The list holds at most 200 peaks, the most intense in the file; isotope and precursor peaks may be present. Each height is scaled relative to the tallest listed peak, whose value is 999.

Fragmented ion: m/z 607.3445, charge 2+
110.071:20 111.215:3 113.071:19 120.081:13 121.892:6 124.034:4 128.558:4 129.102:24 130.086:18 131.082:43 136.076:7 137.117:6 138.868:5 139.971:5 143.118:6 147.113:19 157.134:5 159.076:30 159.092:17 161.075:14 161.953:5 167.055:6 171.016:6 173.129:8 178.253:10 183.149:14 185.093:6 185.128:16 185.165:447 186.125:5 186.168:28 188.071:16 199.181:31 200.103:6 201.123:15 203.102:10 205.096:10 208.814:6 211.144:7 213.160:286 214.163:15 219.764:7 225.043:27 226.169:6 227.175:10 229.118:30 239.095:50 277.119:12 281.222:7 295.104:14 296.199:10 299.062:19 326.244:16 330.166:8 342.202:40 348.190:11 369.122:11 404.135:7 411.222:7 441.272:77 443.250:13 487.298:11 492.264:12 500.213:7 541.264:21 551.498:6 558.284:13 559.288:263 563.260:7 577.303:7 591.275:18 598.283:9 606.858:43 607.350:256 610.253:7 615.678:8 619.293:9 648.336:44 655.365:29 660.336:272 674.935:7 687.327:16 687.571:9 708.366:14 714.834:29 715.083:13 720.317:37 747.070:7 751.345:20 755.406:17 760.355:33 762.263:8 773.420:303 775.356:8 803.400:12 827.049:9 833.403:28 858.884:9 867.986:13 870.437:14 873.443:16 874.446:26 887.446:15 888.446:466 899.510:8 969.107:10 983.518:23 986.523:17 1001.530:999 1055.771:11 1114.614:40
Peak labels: 185.128 y1; 348.190 y2; 559.288 y4; 660.336 y5; 773.420 y6; 888.446 y7; 1001.530 y8; 1114.614 y9; 213.160 b2; 326.244 b3; 441.272 b4; 755.406 y6-H2O; 870.437 y7-H2O; 983.518 y8-H2O; 492.264 y8-H2O 2+; 185.165 a2; 607.350 precursor 2+; 199.181 internal-IL-CO; 201.123 internal-LD-CO; 227.175 internal-IL; 229.118 internal-LD; 330.166 internal-DLT; 342.202 internal-ILD; 443.250 internal-LDLT; 136.076 Imm-Y; 186.168 a2 13C; 214.163 b2 13C
Leading candidate: VILDLTPNYR[Label:13C(6)15N(4)]
Confidence: 99%
Modified residues: a heavy SILAC label on R10
Molecular formula: C49[13C]6H90N10[15N]4O16
Calculated monoisotopic mass: 1212.6742 Da
Protein match: Amino acid transporter heavy chain SLC3A2 (SLC3A2, P08195)
Protein's organism: Homo sapiens
Neutral mass: 1212.674 Da
Stretches of unproven order: P7-N8

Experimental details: Biological source: Homo sapiens. The sample: strain: Jurkat T cells with heavy-labelled Raji B cells; material: PD-1-OST affinity-purified complexes from cell lysate; extract: Strep-Tactin affinity purification. The enzyme used for digestion was trypsin. Which instrument? Orbitrap Fusion Lumos. Fragment m/z values are singly charged equivalents where a charge could be assigned, and as recorded otherwise.